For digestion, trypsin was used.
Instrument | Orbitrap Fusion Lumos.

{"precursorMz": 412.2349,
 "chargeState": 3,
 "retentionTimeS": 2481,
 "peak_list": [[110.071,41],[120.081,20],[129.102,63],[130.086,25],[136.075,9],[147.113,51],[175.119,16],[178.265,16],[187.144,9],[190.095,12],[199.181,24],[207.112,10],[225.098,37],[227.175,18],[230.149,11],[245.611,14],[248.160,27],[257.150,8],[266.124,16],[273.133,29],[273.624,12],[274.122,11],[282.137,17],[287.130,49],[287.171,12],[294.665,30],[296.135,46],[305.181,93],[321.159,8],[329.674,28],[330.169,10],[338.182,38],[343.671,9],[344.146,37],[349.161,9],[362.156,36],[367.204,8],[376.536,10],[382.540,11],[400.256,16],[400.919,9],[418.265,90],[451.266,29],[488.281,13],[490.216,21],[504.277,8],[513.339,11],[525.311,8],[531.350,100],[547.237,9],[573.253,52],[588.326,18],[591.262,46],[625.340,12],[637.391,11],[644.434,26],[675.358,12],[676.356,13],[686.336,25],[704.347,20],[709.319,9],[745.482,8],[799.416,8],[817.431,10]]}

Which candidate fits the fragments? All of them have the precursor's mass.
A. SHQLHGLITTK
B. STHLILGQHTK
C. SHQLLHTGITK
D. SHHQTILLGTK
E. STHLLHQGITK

Chosen: D (SHHQTILLGTK). Matches among the b and y ions: 3 for A, 2 for B, 5 for C, 15 for D and 4 for E.

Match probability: 99%
Fragment ions: y5 at 531.350 | y3 at 305.181 | y4 at 418.265 | y1-H2O at 129.102 | b5-H2O at 573.253 | y1 at 147.113 | b5-H2O^2+ at 287.130 | b5^2+ at 296.135 | b5 at 591.262 | imm(H) at 110.071 | b2 at 225.098 | b3-H2O at 344.146 | b3 at 362.156 | y2 at 248.160 | y6 at 644.434 | b6-H2O at 686.336 | y1-NH3 at 130.086 | internal IL-CO at 199.181 | b4 at 490.216 | b6 at 704.347 | internal IL at 227.175 | y4-H2O at 400.256 | internal HQ at 266.124 | b4^2+ at 245.611 | a6 at 676.356 | y3-H2O at 287.171 | y5-H2O at 513.339 | y2-H2O at 230.149 | b7 at 817.431 | b6-H2O^2+ at 343.671 | b7-H2O at 799.416 | y7 at 745.482